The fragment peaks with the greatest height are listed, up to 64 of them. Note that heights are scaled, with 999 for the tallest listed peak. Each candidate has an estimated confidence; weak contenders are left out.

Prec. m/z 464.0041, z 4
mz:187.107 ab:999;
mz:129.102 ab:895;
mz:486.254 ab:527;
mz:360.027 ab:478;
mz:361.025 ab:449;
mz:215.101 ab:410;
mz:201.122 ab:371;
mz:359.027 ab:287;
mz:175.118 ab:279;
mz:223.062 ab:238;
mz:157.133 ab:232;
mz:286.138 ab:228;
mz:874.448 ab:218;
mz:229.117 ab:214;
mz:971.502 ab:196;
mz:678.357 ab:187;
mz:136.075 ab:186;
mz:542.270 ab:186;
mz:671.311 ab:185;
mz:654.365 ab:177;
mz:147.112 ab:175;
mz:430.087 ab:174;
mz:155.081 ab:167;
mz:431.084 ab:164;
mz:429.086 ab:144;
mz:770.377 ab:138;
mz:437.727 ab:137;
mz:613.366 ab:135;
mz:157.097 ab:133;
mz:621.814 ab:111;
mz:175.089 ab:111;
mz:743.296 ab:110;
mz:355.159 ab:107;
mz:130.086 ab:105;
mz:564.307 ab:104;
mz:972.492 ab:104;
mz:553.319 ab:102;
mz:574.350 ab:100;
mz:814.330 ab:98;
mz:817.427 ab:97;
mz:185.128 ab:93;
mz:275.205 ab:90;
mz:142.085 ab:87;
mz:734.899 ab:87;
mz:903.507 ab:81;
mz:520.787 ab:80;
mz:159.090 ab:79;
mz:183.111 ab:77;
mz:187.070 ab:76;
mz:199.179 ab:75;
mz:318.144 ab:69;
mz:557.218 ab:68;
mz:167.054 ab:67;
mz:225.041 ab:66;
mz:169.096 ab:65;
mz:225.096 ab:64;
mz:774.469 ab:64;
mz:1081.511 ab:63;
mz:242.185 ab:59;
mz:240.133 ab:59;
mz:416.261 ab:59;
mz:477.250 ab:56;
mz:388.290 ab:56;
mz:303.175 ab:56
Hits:
#1 VEGVILDSHETVGELKK - 0.99
Mods: none
Precursor error: -3.7 ppm
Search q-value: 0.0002
Source protein: Putative Peptidase S49, signal peptide peptidase SppA (NITMOv2_0360, A0A0K2G741)
Precursor neutral mass: 1851.987 Da
Residues the ladder does not order: V1-E2, T11-V12, G13-E14
Identified fragments:
mz:187.107 ab:999 <?>;
mz:129.102 ab:895 <y1-H2O>;
mz:486.254 ab:527 <?>;
mz:360.027 ab:478 <?>;
mz:361.025 ab:449 <?>;
mz:215.101 ab:410 <?>;
mz:201.122 ab:371 <a2>;
mz:359.027 ab:287 <?>;
mz:175.118 ab:279 <?>;
mz:223.062 ab:238 <?>;
mz:157.133 ab:232 <?>;
mz:286.138 ab:228 <b3>;
mz:874.448 ab:218 <?>;
mz:229.117 ab:214 <b2>;
mz:971.502 ab:196 <?>;
mz:678.357 ab:187 <y12^2>;
mz:136.075 ab:186 <?>;
mz:542.270 ab:186 <?>;
mz:671.311 ab:185 <?>;
mz:654.365 ab:177 <?>;
mz:147.112 ab:175 <y1>;
mz:430.087 ab:174 <?>;
mz:155.081 ab:167 <?>;
mz:431.084 ab:164 <?>;
mz:429.086 ab:144 <?>;
mz:770.377 ab:138 <?>;
mz:437.727 ab:137 <?>;
mz:613.366 ab:135 <?>;
mz:157.097 ab:133 <?>;
mz:621.814 ab:111 <y11^2>;
mz:175.089 ab:111 <?>;
mz:743.296 ab:110 <?>;
mz:355.159 ab:107 <?>;
mz:130.086 ab:105 <y1-NH3>;
mz:564.307 ab:104 <y10^2>;
mz:972.492 ab:104 <?>;
mz:553.319 ab:102 <?>;
mz:574.350 ab:100 <y5>;
mz:814.330 ab:98 <?>;
mz:817.427 ab:97 <?>;
mz:185.128 ab:93 <?>;
mz:275.205 ab:90 <y2>;
mz:142.085 ab:87 <?>;
mz:734.899 ab:87 <y13^2>;
mz:903.507 ab:81 <y8>;
mz:520.787 ab:80 <y9^2>;
mz:159.090 ab:79 <?>;
mz:183.111 ab:77 <?>;
mz:187.070 ab:76 <?>;
mz:199.179 ab:75 <?>;
mz:318.144 ab:69 <?>;
mz:557.218 ab:68 <?>;
mz:167.054 ab:67 <?>;
mz:225.041 ab:66 <?>;
mz:169.096 ab:65 <?>;
mz:225.096 ab:64 <?>;
mz:774.469 ab:64 <y7>;
mz:1081.511 ab:63 <?>;
mz:242.185 ab:59 <?>;
mz:240.133 ab:59 <?>;
mz:416.261 ab:59 <?>;
mz:477.250 ab:56 <?>;
mz:388.290 ab:56 <y3>;
mz:303.175 ab:56 <?>
Probably mixed in: DVAMPGYTHLQR (3+), giving 175.118 = y1 | 215.101 = b2 | 303.175 = y2 | 416.261 = y3 | 553.319 = y4 | 654.365 = y5 | 817.427 = y6 | 874.448 = y7 | 971.502 = y8

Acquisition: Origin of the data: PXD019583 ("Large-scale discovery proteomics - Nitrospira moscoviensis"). The specimen is from Nitrospira moscoviensis. Sample conditions: run type: fraction series; strain: M-1; genome: NZ_CP011801.1; material: cells; medium: NOB mineral salts medium with nitrite; setting: membrane bioreactor, steady state; extract: soluble protein fraction, high pH reversed-phase fractionated; fraction: high pH fraction 3. Digest: trypsin. Tandem mass spectra were obtained on Q Exactive.